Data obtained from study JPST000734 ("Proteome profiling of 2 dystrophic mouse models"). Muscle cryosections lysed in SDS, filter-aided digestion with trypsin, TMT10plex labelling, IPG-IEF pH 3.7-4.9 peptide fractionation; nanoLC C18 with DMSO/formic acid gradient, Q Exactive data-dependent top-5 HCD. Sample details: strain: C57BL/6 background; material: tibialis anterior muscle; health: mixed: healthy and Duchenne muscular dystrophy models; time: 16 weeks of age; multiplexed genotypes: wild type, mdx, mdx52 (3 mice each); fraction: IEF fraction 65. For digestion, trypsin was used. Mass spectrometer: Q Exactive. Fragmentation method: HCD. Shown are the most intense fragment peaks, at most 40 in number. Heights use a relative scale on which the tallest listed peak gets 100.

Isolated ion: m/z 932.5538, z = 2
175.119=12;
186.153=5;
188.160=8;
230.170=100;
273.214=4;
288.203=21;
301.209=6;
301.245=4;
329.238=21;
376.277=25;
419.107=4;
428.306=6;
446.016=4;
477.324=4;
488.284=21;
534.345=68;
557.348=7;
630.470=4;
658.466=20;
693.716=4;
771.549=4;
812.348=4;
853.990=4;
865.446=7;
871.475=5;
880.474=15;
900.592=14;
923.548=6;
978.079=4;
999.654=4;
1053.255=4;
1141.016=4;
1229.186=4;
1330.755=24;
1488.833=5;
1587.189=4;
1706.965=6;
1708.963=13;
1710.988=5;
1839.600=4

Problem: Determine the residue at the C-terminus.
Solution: The residue is lysine (K).

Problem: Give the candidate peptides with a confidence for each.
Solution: [+229.1629]-AK[+229.1629]IEVSEDGTK[+229.1629]
Conf.: 0.99
Alternatives: n/a

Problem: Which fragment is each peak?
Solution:
m/z 376.277: y1
m/z 477.324: y2
m/z 534.345: y3
m/z 865.446: y6
m/z 301.209: b1
m/z 658.466: b2
m/z 771.549: b3
m/z 900.592: b4
m/z 999.654: b5
m/z 1330.755: b8
m/z 1488.833: b10
m/z 273.214: a1
m/z 630.470: a2
m/z 923.548: p-H2O(2+)
m/z 230.170: tag ion

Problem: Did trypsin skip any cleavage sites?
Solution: Uncut after K2; total 1.

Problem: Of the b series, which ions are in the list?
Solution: b1, b2, b3, b4, b5, b8 and b10.

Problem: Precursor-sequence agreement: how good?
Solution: From the calculated m/z, 932.5534, an error of +0.5 ppm follows.